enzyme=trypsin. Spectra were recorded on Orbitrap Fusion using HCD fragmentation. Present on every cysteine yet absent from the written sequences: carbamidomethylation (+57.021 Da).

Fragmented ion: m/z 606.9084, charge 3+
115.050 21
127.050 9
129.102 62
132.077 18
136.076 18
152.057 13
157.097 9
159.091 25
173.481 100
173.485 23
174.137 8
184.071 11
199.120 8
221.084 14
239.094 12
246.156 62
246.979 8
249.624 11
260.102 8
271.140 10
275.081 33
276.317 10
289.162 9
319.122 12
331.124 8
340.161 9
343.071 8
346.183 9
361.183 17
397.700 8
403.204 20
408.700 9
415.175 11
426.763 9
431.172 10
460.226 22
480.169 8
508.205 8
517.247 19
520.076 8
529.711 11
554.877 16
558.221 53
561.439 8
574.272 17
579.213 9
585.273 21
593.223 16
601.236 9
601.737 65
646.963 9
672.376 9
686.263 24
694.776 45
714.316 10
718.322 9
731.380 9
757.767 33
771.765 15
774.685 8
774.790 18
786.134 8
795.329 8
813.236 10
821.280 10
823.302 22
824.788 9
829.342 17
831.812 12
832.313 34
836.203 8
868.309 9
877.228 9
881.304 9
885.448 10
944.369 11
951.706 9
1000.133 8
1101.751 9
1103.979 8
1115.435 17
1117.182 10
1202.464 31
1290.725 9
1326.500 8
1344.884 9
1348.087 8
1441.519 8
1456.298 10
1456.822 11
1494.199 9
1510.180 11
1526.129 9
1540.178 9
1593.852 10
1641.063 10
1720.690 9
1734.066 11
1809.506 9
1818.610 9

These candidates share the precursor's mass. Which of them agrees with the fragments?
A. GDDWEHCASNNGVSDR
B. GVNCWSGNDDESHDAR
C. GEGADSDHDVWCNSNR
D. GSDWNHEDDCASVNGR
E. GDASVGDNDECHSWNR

(B)
The matched b and y ions number 0 for A, 19 for B, 1 for C, 1 for D and 2 for E.

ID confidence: high, 99%
Peaks accounted for:
ion	m/z
a2	129.10
b2	157.10
imm. W	159.09
y2	246.16
y4++	249.62
b3	271.14
y3	361.18
y7++	415.18
b4	431.17
y9++	529.71
y14+++	554.88
y10++	558.22
y5	585.27
y11-NH3++	593.22
precursor-NH3+++	601.24
y11++	601.74
y12++	694.78
y6	714.32
y13++	774.79
y14-NH3++	823.30
y7	829.34
y14++	831.81
y8	944.37
y10	1115.44
y11	1202.46